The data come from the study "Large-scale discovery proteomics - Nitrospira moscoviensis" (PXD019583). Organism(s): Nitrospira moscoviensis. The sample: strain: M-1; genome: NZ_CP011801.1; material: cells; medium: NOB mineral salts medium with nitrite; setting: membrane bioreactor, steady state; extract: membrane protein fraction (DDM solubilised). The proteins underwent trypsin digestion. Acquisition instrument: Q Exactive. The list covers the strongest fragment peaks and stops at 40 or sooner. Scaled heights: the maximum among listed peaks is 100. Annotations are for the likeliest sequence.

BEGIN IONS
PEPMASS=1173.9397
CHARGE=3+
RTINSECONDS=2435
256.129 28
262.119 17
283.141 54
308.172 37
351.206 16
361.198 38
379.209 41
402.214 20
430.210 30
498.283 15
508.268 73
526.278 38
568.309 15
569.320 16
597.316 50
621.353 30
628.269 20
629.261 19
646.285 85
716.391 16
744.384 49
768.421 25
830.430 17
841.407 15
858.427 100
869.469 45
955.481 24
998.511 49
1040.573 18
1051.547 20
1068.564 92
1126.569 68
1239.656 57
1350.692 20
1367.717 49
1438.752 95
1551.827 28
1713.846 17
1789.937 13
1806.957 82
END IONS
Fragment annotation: 256.129 internal PGT, 262.119 internal FN, 283.141 internal PAN, 308.172 b3+, 361.198 y2+, 379.209 b4+, 430.210 internal AFNP, 498.283 a5+, 508.268 y3+, 526.278 b5+, 568.309 internal PGTIAQ, 569.320 a6+, 597.316 b6+, 621.353 y4+, 646.285 internal PANFTD, 716.391 a7+, 744.384 b7+, 768.421 y5+, 830.430 a8+, 841.407 b8-NH3+, 858.427 b8+, 869.469 y6+, 955.481 b9+, 998.511 y7+, 1040.573 a10+, 1051.547 b10-NH3+, 1068.564 b10+, 1126.569 y8+, 1239.656 y9+, 1350.692 b13+, 1367.717 y10+, 1438.752 y11+, 1551.827 y12+, 1713.846 b16+, 1789.937 y15-NH3+, 1806.957 y15+
Call: GLHAFAFNPIPANFTDPGTIAQLQETFIFWR
Match probability: 99%
Lower-ranked matches: none close
Theoretical neutral mass: 3518.7775 Da | Intensity explained: 95% | Bond coverage: 21 of 30 | From protein: Putative monohem cytochrome c (NITMOv2_3641, A0A0K2GGE8) | Protein positions: 265-295 | Taxon: Nitrospira moscoviensis | Residues the ladder does not order: G1-H3, P11-N13, F14-D16, P17-T19, W30-R31